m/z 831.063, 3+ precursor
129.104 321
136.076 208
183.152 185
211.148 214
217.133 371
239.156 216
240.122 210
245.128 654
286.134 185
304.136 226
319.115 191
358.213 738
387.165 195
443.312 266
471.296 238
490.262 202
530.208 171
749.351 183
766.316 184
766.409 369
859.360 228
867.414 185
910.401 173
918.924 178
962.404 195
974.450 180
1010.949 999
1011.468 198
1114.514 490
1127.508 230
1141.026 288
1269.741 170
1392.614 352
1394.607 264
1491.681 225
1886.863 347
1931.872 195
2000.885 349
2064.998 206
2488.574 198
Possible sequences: {"LPFLPSTEDVYDCRVEHWGLD": 0.90}
PTMs: none
Calculated monoisotopic mass: 2490.1526 Da
Matched intensity: 41%
Bond coverage: 7 of 20
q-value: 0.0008
Source protein: HLA class II histocompatibility antigen, DR alpha chain (HLA-DRA, P01903)
Residues: 176-196
Protein's organism: Homo sapiens
Measured neutral mass: 2490.167 Da
Order not fixed by the main ion series: L1-P2, S6-D9, Y11-D12, C13-D21
Explained peaks:
* 136.08 = imm. Y
* 183.15 = a2+
* 211.15 = b2+
* 358.21 = b3+
* 471.30 = b4+
* 859.36 = y14-H2O++
* 910.40 = y15-NH3++
* 962.40 = y16++
* 1010.95 = y17++
* 1114.51 = y9+
* 1141.03 = y19++
* 1392.61 = y11+
* 1491.68 = y12+

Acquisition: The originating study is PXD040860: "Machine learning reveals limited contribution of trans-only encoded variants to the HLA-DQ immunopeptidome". The sample material stems from Homo sapiens. Sample details: run type: fraction series; strain: IHW09093; material: HLA-homozygous B lymphoblastoid cells; medium: RPMI with 15% fetal bovine serum and sodium pyruvate; extract: HLA-DQ-bound peptides (SPVL3 antibody affinity eluate); fraction: RP-HPLC fraction 26. No enzymatic digestion preceded the measurement of these peptides. What were the spectra measured on? TripleTOF 5600.